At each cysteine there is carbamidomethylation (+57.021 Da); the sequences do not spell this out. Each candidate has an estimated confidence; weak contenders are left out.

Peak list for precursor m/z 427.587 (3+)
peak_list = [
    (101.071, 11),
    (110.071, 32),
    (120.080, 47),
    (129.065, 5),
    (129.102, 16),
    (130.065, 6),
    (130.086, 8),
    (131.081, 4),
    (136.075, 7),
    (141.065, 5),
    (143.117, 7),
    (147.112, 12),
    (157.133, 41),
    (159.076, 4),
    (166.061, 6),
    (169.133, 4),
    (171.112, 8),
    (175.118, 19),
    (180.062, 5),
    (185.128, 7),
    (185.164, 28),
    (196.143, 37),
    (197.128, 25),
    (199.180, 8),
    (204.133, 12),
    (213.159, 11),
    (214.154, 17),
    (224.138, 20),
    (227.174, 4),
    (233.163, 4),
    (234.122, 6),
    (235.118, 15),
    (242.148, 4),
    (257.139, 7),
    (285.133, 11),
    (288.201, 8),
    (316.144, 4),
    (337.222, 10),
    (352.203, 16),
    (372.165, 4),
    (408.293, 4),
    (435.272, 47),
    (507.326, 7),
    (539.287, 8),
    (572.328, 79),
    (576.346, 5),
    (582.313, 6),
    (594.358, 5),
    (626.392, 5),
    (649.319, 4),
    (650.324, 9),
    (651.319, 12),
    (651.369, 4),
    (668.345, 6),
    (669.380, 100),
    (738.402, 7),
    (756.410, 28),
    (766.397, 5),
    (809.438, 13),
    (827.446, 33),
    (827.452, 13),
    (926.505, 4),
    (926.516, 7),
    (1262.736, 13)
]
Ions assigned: y1 175.118, y2 288.201, y3 435.272, y4 572.328, y5 669.380, y6 756.410, y7 827.452, y8 926.516, b2 242.148, y6-H2O 738.402, y7-H2O 809.438, b2-H2O 224.138, b3-H2O 337.222, b5-H2O 507.326, b6-H2O 594.358, a1 101.071, a2 214.154, int. AS-CO 131.081, int. AS-H2O 141.065, int. VA-CO 143.117, int. AS 159.076, int. VA 171.112, int. LV-CO 185.164, int. LL-CO 199.180, int. LV 213.159, int. LL 227.174, int. PH 235.118, int. HF-CO 257.139, int. HF 285.133, imm H 110.071, imm F 120.080
Best match: QLLVASPHFLR - confident
Modified residues: none
Molecular formula: C60H97N17O14
Theoretical neutral mass: 1279.7401 Da
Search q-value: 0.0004
Neutral mass: 1279.739 Da
Residues the ladder does not order: Q1-L2

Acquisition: Protease used: trypsin. Data acquired on Q Exactive. Fragments with a clear isotope pattern were recalculated as singly charged ions.